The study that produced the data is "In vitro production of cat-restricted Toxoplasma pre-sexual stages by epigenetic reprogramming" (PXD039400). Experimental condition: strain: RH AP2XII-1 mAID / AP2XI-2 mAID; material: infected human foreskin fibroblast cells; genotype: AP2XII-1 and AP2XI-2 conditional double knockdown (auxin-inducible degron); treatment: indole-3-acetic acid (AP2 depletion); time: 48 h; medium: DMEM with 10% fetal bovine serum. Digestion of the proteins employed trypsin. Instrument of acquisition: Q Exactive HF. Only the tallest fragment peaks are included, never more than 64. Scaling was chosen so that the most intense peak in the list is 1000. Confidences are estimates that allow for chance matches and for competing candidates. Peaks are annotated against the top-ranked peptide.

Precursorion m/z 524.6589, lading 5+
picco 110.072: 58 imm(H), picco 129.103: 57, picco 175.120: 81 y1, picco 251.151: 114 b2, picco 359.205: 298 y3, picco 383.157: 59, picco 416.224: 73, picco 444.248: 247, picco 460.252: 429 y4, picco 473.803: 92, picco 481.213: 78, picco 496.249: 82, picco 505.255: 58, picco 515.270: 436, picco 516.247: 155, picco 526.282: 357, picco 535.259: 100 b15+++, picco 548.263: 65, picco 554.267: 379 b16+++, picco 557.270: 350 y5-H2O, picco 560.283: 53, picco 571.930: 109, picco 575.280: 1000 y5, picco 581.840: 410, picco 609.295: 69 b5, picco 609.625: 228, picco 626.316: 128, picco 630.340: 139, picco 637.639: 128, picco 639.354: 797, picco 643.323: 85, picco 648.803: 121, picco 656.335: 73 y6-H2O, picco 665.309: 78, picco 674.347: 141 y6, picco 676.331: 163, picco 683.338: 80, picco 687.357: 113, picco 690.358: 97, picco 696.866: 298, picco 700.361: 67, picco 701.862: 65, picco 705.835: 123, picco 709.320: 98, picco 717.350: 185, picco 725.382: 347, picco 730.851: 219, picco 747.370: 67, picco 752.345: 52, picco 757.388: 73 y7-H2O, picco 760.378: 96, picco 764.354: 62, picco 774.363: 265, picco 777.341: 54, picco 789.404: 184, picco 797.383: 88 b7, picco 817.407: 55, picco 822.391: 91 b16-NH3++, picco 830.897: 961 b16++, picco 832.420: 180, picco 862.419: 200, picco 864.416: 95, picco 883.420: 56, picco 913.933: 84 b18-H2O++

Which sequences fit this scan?
1. LHDDKSTFTGVHAHGGPSTVDTPSR [very strong, 99%]

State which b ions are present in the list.
b2, b5, b7, b15 and b16.

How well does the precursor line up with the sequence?
The error is +4.1 ppm relative to the theoretical m/z of 524.6567.

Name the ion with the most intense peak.
The m/z 575.280 peak is y5, meaning the last 5 residues (DTPSR), charge 1+.